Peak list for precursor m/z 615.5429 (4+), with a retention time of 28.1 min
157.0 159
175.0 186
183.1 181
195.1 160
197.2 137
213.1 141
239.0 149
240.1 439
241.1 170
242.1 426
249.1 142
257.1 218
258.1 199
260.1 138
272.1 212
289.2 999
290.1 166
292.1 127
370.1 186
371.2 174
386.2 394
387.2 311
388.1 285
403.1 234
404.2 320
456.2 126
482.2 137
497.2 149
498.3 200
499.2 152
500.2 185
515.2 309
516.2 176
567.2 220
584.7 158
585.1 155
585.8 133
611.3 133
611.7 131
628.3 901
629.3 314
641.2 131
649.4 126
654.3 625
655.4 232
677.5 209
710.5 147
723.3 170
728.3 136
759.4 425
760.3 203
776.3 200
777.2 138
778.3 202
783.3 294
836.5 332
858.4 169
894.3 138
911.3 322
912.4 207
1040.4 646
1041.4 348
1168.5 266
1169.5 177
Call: KQEELMQQYLKEQESYDNR (confidence 99%)
Mods: none
Chemical formula: C104H163N29O38S
Monoisotopic mass: 2458.1435 Da
Share of listed intensity explained: 60%
Backbone bonds with an ion: 16 of 18
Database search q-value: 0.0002
Source protein: Corepressor interacting with RBPJ 1 (CIR1, Q86X95)
Position in protein: 38-56
Neutral mass: 2458.142 Da
Stretches of unproven order: K1-Q2
Fragment annotation: 175.0 y1, 239.0 b2-H2O, 240.1 b2-NH3, 257.1 b2, 272.1 y2-NH3, 289.2 y2, 386.2 b3, 404.2 y3, 456.2 y7^2, 497.2 b4-H2O, 515.2 b4, 567.2 y4, 584.7 y9^2, 628.3 b5, 629.3 b5 13C, 641.2 y10^2, 654.3 y5, 655.4 y5 13C, 710.5 b11^2, 723.3 y11^2, 759.4 b6, 760.3 b6 13C, 783.3 y6, 894.3 y7-NH3 or b14-H2O^2, 911.3 y7, 912.4 y7 13C, 1040.4 y8, 1041.4 y8 13C, 1168.5 y9, 1169.5 y9 13C

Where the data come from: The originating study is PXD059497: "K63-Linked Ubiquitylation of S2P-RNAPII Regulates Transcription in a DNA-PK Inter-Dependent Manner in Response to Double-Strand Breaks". The sample was prepared from Homo sapiens. Sample conditions: strain: U2OS; material: cell lysate immunoprecipitate; treatment: untreated control; antibody: control IgG; extract: immunoprecipitation, on-bead digestion. The peptides result from digestion with trypsin. Mass spectrometer: Orbitrap Fusion Lumos. Fragmentation method: HCD. Fragment masses are of low resolution, good to about 0.5 m/z.